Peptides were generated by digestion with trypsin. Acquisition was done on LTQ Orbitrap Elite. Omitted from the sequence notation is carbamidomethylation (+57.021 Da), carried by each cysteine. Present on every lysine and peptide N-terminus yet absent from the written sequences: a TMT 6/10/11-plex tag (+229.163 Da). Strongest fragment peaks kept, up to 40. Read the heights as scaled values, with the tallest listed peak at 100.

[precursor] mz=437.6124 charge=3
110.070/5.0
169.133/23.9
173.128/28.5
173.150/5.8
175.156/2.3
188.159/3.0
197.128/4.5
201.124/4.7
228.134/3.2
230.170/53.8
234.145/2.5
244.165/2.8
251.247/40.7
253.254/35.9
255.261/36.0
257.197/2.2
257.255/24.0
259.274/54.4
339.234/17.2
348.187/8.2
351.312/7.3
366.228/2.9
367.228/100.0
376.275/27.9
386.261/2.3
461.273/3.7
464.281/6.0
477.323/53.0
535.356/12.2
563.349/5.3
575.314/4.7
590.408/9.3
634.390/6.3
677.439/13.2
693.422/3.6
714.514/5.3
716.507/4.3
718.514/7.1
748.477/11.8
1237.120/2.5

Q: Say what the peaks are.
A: y1 +K = 376.275 | y2 +T = 477.323 | y3 +I = 590.408 | y4 +S = 677.439 | y5 +A = 748.477 | b1 +H = 367.228 | b2 +P = 464.281 | b3 +V = 563.349 | b4 +A = 634.390 | y5-NH3++ = 366.228 | a1 = 339.234 | a3 = 535.356 | int. PV-CO = 169.133 | int. SI-CO = 173.128 | int. PV = 197.128 | int. SI = 201.124 | immonium H = 110.070 | cleaved tag = 230.170

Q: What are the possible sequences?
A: HPVASITK (secure)

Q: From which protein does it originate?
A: Integrin beta (MGAL_10B063818, A0A8B6D8N2), residues 264 to 271.